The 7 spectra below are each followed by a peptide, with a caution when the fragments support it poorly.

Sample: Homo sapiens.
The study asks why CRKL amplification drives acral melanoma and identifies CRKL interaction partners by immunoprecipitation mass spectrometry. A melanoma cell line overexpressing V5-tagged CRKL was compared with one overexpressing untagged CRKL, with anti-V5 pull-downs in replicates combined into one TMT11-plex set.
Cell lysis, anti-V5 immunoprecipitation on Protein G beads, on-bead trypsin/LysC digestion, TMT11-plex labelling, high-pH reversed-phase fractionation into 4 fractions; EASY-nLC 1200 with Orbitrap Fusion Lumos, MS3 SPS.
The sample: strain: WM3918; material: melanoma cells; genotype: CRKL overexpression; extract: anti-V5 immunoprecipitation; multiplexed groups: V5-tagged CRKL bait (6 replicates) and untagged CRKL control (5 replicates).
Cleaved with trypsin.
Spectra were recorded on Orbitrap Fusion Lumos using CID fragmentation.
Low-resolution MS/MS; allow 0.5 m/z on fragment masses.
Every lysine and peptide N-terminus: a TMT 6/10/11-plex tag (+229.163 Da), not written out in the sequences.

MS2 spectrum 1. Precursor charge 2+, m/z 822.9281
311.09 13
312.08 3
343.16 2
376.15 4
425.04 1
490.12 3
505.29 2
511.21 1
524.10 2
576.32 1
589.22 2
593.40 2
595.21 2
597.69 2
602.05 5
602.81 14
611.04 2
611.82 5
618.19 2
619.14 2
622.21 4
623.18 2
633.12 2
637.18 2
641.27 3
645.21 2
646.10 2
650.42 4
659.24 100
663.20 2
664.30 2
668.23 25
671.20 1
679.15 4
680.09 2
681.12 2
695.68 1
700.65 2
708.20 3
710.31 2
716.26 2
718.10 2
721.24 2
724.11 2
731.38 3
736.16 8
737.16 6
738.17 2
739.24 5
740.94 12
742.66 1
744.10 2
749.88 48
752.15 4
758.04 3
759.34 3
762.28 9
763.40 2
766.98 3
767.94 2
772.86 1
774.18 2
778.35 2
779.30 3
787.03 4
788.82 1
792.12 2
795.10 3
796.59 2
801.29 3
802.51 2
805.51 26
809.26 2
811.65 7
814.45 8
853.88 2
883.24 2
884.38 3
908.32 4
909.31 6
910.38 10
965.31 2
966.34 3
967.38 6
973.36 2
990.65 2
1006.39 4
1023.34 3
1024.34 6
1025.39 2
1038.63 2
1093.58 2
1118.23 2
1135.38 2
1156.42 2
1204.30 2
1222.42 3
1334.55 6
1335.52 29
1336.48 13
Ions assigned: [(311.09, "y2"), (622.21, "y5"), (679.15, "y6"), (736.16, "y7"), (490.12, "b2"), (618.19, "b3"), (762.28, "b5"), (909.31, "b6"), (966.34, "b7"), (1023.34, "b8"), (1334.55, "b11"), (1006.39, "b8-NH3"), (680.09, "y6 isotope"), (763.40, "b5 isotope")]
Leading candidate: IFQGSFGGPTLYE
Confidence: 0.75

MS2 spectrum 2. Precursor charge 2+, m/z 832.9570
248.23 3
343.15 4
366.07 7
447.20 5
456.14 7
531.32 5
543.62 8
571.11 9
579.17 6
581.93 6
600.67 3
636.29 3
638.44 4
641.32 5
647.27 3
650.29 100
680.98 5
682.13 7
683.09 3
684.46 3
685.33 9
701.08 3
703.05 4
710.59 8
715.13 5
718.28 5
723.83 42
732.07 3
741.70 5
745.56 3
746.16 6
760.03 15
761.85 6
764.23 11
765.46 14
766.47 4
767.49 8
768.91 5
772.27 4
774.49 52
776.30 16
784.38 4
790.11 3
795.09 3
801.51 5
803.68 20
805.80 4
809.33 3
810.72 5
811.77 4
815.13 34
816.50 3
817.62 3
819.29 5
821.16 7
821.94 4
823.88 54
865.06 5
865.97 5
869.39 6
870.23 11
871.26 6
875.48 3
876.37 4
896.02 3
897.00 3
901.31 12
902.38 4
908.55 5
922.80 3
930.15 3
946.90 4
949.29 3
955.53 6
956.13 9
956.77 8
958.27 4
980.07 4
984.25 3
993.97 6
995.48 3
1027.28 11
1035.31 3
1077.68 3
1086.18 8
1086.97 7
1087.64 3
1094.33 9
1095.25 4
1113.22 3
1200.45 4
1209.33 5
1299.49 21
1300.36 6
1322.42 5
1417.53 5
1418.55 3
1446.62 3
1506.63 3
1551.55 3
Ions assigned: [(366.07, "y3"), (579.17, "y5"), (650.29, "y6"), (764.23, "y8"), (1209.33, "y13"), (1322.42, "y14"), (343.15, "b1"), (456.14, "b2"), (685.33, "b5"), (772.27, "b6"), (901.31, "b7"), (1200.45, "b11"), (1299.49, "b12"), (1446.62, "b13"), (447.20, "y4-H2O"), (876.37, "y9-NH3"), (823.88, "prec-H2O^2+"), (902.38, "b7 isotope"), (1300.36, "b12 isotope")]
Leading candidate: IISAASEGGANVFTV
Confidence: 0.99

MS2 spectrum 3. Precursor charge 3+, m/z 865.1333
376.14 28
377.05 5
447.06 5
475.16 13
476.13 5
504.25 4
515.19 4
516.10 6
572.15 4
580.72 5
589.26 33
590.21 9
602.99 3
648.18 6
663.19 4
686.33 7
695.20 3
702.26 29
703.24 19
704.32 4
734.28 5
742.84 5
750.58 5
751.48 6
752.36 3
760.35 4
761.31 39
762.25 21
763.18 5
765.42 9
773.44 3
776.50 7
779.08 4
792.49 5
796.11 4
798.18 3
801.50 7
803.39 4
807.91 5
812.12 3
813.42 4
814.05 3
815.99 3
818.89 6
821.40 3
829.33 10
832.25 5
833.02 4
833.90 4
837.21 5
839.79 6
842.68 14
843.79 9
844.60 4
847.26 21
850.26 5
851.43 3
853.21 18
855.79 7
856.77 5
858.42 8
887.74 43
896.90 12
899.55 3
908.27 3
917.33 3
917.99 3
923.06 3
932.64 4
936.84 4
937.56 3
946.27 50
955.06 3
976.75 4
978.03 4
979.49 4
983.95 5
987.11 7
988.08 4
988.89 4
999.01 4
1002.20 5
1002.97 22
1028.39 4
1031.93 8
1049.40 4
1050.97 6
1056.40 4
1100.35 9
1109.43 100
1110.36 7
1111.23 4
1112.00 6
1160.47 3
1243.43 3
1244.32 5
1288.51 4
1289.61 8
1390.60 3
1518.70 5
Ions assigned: [(376.14, "y1"), (475.16, "y2"), (589.26, "y3"), (702.26, "y4"), (648.18, "b4"), (761.31, "b5"), (1288.51, "b10"), (695.20, "b11^2+"), (1518.70, "b12"), (896.90, "b15^2+"), (946.27, "b16^2+"), (1002.97, "b17^2+"), (1109.43, "b19^2+"), (887.74, "b15-H2O^2+"), (858.42, "y6 or b6"), (1100.35, "b19-H2O^2+ or b19-NH3^2+"), (377.05, "y1 isotope"), (476.13, "y2 isotope"), (590.21, "y3 isotope"), (762.25, "b5 isotope")]
Leading candidate: VTFALPDDAETEDTGVLNVK with an M+1 precursor
Confidence: 0.99

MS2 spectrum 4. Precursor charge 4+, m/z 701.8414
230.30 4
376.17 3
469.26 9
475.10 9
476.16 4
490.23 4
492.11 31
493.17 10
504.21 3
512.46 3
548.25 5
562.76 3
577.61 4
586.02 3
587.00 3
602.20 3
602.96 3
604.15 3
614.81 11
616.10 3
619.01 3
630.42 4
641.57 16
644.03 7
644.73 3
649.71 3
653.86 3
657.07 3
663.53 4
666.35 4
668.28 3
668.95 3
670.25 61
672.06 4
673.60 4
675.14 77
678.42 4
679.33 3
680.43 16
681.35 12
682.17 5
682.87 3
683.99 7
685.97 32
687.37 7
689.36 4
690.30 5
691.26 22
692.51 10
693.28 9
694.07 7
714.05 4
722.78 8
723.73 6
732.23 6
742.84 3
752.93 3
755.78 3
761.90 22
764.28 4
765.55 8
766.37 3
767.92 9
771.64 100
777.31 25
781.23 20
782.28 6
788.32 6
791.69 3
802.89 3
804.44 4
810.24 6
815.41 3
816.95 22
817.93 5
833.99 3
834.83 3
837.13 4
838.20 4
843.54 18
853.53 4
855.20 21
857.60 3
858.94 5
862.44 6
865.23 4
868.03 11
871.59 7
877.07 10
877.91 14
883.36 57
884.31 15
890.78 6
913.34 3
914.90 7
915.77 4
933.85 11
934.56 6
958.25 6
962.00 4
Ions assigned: [(475.10, "y4"), (732.23, "y6"), (614.81, "y11^2+"), (680.43, "y12^2+"), (761.90, "y13^2+"), (855.20, "y14^2+"), (933.85, "y16^2+"), (675.14, "y17^3+"), (771.64, "y20^3+"), (492.11, "b2"), (666.35, "b4"), (781.23, "b5"), (469.26, "b6^2+"), (641.57, "b9^2+"), (816.95, "b12^2+"), (691.26, "b16^3+"), (777.31, "b18^3+"), (843.54, "b20^3+"), (877.07, "b21^3+"), (476.16, "y4 isotope"), (493.17, "b2 isotope"), (782.28, "b5 isotope")]
Leading candidate: FDSSDRSAWYMGPVSRQEAQTR with an M+1 precursor
Confidence: 0.99

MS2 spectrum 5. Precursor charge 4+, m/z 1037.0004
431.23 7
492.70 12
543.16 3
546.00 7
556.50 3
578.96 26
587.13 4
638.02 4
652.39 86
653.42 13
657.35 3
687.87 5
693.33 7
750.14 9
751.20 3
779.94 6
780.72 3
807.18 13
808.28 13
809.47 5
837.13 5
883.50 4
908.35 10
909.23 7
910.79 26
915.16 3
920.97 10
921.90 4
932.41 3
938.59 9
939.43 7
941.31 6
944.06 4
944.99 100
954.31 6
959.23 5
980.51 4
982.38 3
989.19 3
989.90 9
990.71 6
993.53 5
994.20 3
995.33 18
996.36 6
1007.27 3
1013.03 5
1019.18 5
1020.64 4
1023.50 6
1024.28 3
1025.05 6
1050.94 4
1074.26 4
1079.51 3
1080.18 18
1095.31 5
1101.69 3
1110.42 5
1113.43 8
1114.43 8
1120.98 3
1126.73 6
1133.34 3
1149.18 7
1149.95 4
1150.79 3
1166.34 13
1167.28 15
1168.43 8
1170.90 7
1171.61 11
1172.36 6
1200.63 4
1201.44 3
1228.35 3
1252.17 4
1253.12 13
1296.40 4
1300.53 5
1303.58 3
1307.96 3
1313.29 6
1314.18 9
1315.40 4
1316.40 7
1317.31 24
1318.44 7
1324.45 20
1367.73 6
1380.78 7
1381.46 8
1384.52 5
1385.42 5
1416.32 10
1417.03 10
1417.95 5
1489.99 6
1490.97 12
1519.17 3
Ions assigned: [(750.14, "y7"), (807.18, "y8"), (908.35, "y9"), (995.33, "y10"), (1166.34, "y12"), (1384.52, "y14"), (492.70, "b6^2+"), (578.96, "b8^2+"), (1303.58, "b9"), (652.39, "b9^2+"), (808.28, "b13^2+"), (910.79, "b15^2+"), (989.90, "b17^2+"), (1113.43, "b19^2+"), (1253.12, "b21^2+"), (1416.32, "b24^2+"), (1296.40, "y13-NH3"), (944.99, "b16-H2O^2+"), (751.20, "y7 isotope"), (909.23, "y9 isotope"), (996.36, "y10 isotope"), (1385.42, "y14 isotope")]
Leading candidate: KPGAGDTAFPGTGGFSATFDYQQAFGNSTGGFDGQAR with an M+1 precursor
Confidence: 0.70
Other contenders: KPGAGDTAFPGTGGFSATFDYQQAFGN[Deamidated]STGGFDGQAR [0.10]
The extra dalton could be deamidation or an isotope peak.

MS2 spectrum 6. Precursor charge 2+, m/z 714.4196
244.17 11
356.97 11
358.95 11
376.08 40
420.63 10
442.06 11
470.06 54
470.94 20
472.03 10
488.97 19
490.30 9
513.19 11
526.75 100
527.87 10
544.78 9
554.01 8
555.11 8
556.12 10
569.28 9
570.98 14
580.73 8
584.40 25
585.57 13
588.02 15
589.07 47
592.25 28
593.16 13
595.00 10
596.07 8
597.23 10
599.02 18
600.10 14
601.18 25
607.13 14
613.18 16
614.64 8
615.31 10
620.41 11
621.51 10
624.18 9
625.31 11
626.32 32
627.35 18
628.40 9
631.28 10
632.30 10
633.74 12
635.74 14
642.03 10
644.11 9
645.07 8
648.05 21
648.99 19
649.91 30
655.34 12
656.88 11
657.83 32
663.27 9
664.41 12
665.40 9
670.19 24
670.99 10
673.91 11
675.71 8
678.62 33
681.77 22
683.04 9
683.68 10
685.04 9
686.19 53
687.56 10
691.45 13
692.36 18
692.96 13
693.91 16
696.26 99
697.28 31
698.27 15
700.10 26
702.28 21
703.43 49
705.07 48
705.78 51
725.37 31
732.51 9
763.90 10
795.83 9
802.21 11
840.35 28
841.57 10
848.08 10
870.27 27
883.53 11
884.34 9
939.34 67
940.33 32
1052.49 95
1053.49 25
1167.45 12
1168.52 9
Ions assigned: [(376.08, "y3"), (488.97, "y4"), (588.02, "y5"), (703.43, "y6"), (802.21, "y7"), (442.06, "b2"), (513.19, "b3"), (626.32, "b4"), (725.37, "b5"), (840.35, "b6"), (939.34, "b7"), (1052.49, "b8"), (705.07, "prec-H2O^2+"), (940.33, "b7 isotope"), (1053.49, "b8 isotope")]
Leading candidate: LVAIVDVIDQN
Confidence: 0.99

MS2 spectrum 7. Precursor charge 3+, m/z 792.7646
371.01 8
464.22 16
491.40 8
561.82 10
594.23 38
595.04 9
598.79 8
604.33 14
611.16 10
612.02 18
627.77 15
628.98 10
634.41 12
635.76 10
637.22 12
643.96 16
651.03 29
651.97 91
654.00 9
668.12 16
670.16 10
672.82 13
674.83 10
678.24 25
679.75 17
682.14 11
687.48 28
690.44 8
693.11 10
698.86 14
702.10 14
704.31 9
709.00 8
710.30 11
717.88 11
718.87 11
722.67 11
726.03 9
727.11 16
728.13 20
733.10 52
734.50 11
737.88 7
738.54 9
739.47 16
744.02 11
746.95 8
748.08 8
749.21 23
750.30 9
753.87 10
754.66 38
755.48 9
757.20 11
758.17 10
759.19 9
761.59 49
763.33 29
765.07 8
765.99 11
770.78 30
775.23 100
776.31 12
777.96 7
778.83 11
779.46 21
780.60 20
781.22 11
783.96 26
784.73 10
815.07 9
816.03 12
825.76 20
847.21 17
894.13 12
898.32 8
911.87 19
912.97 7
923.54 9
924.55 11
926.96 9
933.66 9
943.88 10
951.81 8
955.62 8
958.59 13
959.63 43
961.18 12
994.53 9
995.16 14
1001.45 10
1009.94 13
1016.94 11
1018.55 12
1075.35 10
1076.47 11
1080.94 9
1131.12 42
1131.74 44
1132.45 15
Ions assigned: [(491.40, "b2"), (604.33, "b3"), (733.10, "b10^2+"), (761.59, "b11^2+"), (825.76, "b12^2+"), (923.54, "b14^2+"), (994.53, "b16^2+"), (1131.12, "b19^2+")]
Leading candidate: NFLPILFNLYGQPVAAGDTP
Confidence: 0.60